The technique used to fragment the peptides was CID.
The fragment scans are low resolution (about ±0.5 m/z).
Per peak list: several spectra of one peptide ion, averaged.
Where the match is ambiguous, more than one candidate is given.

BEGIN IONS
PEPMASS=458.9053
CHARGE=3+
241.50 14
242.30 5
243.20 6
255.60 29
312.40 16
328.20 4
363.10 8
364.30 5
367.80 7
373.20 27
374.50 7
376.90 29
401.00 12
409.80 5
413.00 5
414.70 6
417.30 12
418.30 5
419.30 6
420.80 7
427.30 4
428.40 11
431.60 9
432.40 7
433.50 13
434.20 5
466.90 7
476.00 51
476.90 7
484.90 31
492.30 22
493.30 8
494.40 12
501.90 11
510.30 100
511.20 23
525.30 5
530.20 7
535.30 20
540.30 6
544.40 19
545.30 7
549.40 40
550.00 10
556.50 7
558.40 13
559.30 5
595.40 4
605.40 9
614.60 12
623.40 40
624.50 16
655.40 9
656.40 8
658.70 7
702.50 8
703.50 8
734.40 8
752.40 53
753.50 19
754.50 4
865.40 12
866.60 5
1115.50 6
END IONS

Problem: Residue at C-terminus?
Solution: The residue is lysine (K).

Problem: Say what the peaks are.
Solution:
y4: 494.40
y7 +LEE: 865.40
y7 2+: 433.50
y8 2+ +H: 501.90
b3 +RTD: 373.20
b4 +H: 510.30
b4 2+: 255.60
b8 2+: 484.90
b9 +F: 1115.50
b9 2+: 558.40
y2-NH3: 243.20
b4-H2O: 492.30
b8-H2O 2+: 476.00
b9-H2O 2+: 549.40
y5 2+ or b5 2+: 312.40
y6 2+ or b6 2+: 376.90
b5-H2O or y5-H2O: 605.40
y5 or b5: 623.40
b6-H2O or y6-H2O: 734.40
y6 or b6: 752.40
b4 iso1: 511.20
y7 iso1: 866.60

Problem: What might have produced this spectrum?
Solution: RTDHLEESFLK
Match probability: 99%